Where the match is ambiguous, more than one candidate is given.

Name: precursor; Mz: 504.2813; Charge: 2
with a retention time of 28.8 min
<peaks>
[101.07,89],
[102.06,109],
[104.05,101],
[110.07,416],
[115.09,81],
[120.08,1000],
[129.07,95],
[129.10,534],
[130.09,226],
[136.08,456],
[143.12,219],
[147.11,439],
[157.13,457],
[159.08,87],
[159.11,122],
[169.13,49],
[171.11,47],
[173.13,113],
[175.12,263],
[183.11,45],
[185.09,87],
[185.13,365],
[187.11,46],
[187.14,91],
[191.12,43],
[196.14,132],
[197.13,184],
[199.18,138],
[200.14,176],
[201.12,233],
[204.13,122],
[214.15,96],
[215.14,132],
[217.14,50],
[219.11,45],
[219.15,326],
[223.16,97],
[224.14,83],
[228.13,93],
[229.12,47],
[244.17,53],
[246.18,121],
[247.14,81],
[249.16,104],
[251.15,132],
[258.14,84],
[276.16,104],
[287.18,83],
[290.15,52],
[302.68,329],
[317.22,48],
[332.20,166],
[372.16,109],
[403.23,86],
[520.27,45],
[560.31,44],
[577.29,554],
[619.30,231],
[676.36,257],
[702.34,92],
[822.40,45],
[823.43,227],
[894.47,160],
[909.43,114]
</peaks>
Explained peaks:
y1 +K: 147.11
y2 +G: 204.13
y6: 520.27
y7 +G: 577.29
y9 +FV: 823.43
y10 +A: 894.47
b2 +IA: 185.13
b3 +F: 332.20
b7: 676.36
y1-H2O: 129.10
y1-NH3: 130.09
y2-NH3: 187.11
y3-NH3: 258.14
a2: 157.13
F immonium: 120.08
Candidate: IAFVGSTGAGK (low, 50%); alternatively LAFVGSTGAGK (low, 50%)
I/L variants: identical fragment masses.

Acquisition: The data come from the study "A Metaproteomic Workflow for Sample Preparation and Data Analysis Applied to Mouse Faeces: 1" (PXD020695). Methodological study of metaproteomics on mouse faeces, assessing sample preparation (with or without low speed centrifugation to remove debris) and data analysis strategies such as metagenome-derived versus single-organism databases and one- versus two-step searches. Metaproteome results are compared with metagenome taxonomy and function. Recorded for this sample: organism: mouse gut metagenome; material: faeces. Protein cleavage by trypsin. Spectra were recorded on Q Exactive HF using HCD fragmentation.